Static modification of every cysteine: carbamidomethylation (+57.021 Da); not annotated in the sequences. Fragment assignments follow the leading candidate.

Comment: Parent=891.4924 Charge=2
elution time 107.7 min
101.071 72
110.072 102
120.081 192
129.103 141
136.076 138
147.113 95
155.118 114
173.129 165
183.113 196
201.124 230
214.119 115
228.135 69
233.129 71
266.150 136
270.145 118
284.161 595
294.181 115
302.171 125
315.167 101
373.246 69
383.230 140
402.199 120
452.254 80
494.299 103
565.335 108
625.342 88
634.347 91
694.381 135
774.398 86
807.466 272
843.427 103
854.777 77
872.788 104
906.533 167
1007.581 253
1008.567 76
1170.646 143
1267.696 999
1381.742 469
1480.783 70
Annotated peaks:
mz,ion
120.08,immonium F
129.10,y(1)-H2O+
136.08,immonium Y
147.11,y(1)+
173.13,a(2)+
183.11,b(2)-H2O+
201.12,b(2)+
214.12,internal VN
284.16,b(3)-H2O+
294.18,y(2)+
302.17,b(3)+
315.17,internal TVN
383.23,b(4)-H2O+
402.20,internal STVN
494.30,y(4)+
565.34,y(5)+
625.34,y(11)-H2O++
634.35,y(11)++
694.38,y(6)+
807.47,y(7)+
906.53,y(8)+
1007.58,y(9)+
1170.65,y(10)+
1267.70,y(11)+
1381.74,y(12)+
Top candidate: ISTVNPYTVLEASIFK (prob. 0.99)
Modified residues: none | Error: +5.1 ppm | Backbone bonds with an ion: 13 of 15 | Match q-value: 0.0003 | Protein: Putative nepenthesin (RchiOBHm_Chr6g0291301, A0A2P6PW24) | Location: 294-309 | Precursor neutral mass: 1780.970 Da | Residues whose order the peaks leave open: I1-S2, S13-I14

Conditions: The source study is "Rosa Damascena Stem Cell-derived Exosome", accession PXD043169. Species of origin: Rosa x damascena. Proteomic profiling of exosomes derived from Rosa damascena stem cells. Exosome proteins were separated by SDS-PAGE and the gel was cut into molecular-weight fractions that were digested and analysed by LC-MS/MS. Experimental condition: material: stem cell-derived exosome; extract: SDS-PAGE in-gel tryptic digest. Peptides were produced with trypsin as the protease. For these measurements the instrument was Q Exactive.